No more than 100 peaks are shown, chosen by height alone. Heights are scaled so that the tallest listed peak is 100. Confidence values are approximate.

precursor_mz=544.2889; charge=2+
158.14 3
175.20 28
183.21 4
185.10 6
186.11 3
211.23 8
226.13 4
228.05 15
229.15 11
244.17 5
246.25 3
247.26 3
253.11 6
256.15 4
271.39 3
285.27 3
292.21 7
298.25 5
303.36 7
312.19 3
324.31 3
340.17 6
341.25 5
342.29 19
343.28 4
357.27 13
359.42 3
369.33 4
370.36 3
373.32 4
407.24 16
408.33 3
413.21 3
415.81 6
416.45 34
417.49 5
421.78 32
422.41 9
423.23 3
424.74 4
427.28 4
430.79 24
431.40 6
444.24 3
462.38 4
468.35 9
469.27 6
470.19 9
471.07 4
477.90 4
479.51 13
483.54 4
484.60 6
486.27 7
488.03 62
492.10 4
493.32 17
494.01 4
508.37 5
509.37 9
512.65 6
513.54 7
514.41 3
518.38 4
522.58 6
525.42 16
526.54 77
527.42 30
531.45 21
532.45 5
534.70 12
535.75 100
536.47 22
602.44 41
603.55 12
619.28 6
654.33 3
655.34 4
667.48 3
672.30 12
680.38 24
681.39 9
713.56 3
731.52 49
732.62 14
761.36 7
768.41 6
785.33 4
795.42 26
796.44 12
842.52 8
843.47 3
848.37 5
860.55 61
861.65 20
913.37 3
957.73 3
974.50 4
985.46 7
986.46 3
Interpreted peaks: 175.20 y1 +R, 303.36 y2 +K, 416.45 y3 +I, 531.45 y4 +D, 602.44 y5 +A, 731.52 y6 +E, 860.55 y7 +E, 430.79 y7++, 974.50 y8 +N, 488.03 y8++, 357.27 b3 +LNE, 486.27 b4 +E, 672.30 b6 +AD, 158.14 y1-NH3, 285.27 y2-H2O, 713.56 y6-H2O, 842.52 y7-H2O, 421.78 y7-H2O++, 211.23 b2-NH3, 340.17 b3-NH3, 468.35 b4-H2O, 654.33 b6-H2O, 655.34 b6-NH3, 768.41 b7-NH3, 535.75 prec-H2O++, 417.49 y3 M+1, 532.45 y4 M+1, 603.55 y5 M+1, 732.62 y6 M+1, 861.65 y7 M+1
Peptide: LNEEADIKR (prob. 0.99)
Mods: none
Elemental formula: C45H78N14O17
Theoretical neutral mass: 1086.5669 Da
Error: -3.4 ppm
Intensity explained: 51%
Bond coverage: 8 of 8
Precursor neutral mass: 1086.563 Da

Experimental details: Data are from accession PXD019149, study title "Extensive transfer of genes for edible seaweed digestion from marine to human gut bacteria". The material is from Bacteroides thetaiotaomicron. Bacteroides thetaiotaomicron strain 3731 was grown on seaweed-derived carrageenan or galactose as the sole carbon source, in triplicate. Soluble, secreted and membrane proteomes were enriched and analysed by LC-MS/MS to find proteins used in seaweed polysaccharide degradation. Recorded for this sample: strain: 3731. Peptides were produced with trypsin as the protease. The fragmentation method was CID, and the measurements were made on LTQ Orbitrap Classic. MS2 resolution: low (0.5 m/z tolerance).